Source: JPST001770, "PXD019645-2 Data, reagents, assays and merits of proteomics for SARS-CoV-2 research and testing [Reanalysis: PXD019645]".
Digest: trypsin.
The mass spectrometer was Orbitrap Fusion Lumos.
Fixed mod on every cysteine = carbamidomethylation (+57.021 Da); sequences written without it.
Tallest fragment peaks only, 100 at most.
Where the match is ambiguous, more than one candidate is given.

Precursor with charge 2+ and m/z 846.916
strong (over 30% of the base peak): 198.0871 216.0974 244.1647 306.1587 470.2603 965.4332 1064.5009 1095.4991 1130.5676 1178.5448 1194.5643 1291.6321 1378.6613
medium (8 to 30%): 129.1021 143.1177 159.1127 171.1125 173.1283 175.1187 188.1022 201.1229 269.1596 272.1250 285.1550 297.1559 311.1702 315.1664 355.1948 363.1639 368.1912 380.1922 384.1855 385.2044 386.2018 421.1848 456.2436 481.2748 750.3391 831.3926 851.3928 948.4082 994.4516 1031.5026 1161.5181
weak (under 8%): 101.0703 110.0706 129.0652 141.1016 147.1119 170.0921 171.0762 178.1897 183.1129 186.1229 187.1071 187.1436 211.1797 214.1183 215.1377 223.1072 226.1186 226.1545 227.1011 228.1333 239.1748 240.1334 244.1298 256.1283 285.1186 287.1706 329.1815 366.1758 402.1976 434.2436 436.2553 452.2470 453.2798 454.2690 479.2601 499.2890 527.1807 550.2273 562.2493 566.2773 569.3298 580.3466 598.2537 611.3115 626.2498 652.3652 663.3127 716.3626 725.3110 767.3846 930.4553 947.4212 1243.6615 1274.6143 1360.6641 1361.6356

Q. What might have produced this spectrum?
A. GASVSINVNTSLEDMR - firm, 99%

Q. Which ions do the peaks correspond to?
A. 101.07 [a2], 129.07 [b2], 159.11 [internal SV-CO], 173.13 [internal SI-CO], 175.12 [y1], 183.11 [internal SI-H2O], 186.12 [internal NV-CO], 187.11 [internal SV], 188.10 [a3], 198.09 [b3-H2O], 201.12 [internal SI], 214.12 [internal NV], 216.10 [b3], 228.13 [internal IN], 287.17 [a4], 297.16 [b4-H2O], 306.16 [y2], 315.17 [b4], 384.19 [b5-H2O], 402.20 [b5], 421.18 [y3], 550.23 [y4], 611.31 [b7-H2O], 663.31 [y5], 750.34 [y6], 851.39 [y7], 947.42 [y8-H2O], 948.41 [y8-NH3], 965.43 [y8], 1064.50 [y9], 1161.52 [y10-NH3], 1178.54 [y10], 1291.63 [y11], 1361.64 [y12-NH3], 1378.66 [y12]

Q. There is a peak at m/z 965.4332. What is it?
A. m/z: 965.4332 | Ion: y8 | Description: the last 8 residues (NTSLEDMR), charge 1+

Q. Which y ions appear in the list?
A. y1, y2, y3, y4, y5, y6, y7, y8, y9, y10, y11 and y12.

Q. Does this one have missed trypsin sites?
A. No, none.